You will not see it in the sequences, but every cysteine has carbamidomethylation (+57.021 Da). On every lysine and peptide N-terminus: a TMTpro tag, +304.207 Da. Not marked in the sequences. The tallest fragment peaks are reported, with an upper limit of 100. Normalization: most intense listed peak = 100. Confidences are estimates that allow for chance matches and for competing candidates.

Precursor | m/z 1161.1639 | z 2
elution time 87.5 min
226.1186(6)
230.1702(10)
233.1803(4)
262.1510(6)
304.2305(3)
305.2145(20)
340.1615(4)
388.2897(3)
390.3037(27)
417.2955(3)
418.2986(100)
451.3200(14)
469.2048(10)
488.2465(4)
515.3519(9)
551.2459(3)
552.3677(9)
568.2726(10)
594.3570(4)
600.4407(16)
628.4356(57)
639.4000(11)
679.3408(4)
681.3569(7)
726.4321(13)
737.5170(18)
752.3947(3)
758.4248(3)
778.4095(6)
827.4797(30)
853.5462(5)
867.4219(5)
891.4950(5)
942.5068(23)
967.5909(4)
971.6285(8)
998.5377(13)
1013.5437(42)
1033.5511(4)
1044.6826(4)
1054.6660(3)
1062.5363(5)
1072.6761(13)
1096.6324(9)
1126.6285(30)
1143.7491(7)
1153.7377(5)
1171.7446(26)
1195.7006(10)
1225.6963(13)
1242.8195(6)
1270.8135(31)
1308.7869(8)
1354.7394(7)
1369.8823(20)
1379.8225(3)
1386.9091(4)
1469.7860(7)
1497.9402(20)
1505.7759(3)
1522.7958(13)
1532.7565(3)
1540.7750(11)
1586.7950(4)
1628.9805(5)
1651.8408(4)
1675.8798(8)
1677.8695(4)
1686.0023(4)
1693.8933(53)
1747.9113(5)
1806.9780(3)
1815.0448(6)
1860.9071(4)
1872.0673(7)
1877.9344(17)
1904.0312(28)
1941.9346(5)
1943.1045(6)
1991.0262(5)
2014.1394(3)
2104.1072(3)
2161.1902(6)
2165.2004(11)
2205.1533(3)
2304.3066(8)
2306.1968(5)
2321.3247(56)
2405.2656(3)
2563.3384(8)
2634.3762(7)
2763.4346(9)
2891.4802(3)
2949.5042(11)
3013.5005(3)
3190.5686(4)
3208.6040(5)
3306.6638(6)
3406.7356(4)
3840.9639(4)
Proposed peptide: LPLPQNEVIADTSSTK - secure
PTMs: only the fixed ones; Formula: C90[13C]14H175N21[15N]4O33; Error: -0.1 ppm; Matched intensity: 58%; Bonds covered: 14 of 15; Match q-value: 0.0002; Protein match: Echinoderm microtubule-associated protein-like 4 (Eml4, A0A0G2K2Z0); Location: 879-894; Taxon: Rattus norvegicus; Residues whose order the peaks leave open: P4-Q5
Identified fragments: 418.2986 [b1]; 628.4356 [b3]; 2321.3247 [precursor]; 1693.8933 [y13]; 1013.5437 [y7]; 1126.6285 [y8]; 827.4797 [y5]; 1904.0312 [y15]; 390.3037 [a1]; 942.5068 [y6]; 305.2145 [cleaved tag]; 600.4407 [a3]; 451.3200 [y1]; 726.4321 [y4]; 1225.6963 [y9]; 639.4000 [y3]; 568.2726 [internal PQNEV]; 469.2048 [internal PQNE]; 1195.7006 [b8]; 1096.6324 [b7]; 515.3519 [b2]; 552.3677 [y2]; 1308.7869 [b9]; 1675.8798 [y13-18]; 1354.7394 [y10]; 681.3569 [internal PQNEVI]; 226.1186 [internal PQ]; 853.5462 [b5]; 340.1615 [internal PQN]; 679.3408 [internal PLPQNE]; 967.5909 [b6]; 1806.9780 [y14]; 1379.8225 [b10]

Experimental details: Derived from Rattus norvegicus. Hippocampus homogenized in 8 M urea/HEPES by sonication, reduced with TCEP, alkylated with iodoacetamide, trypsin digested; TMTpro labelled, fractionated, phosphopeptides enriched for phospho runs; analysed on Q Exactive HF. Recorded for this sample: material: hippocampus; time: young adult (8 weeks old at start); tmt mix: ethanol gavage and water gavage rats; fraction: 6. Proteins were cut into peptides with trypsin. Run on Q Exactive HF.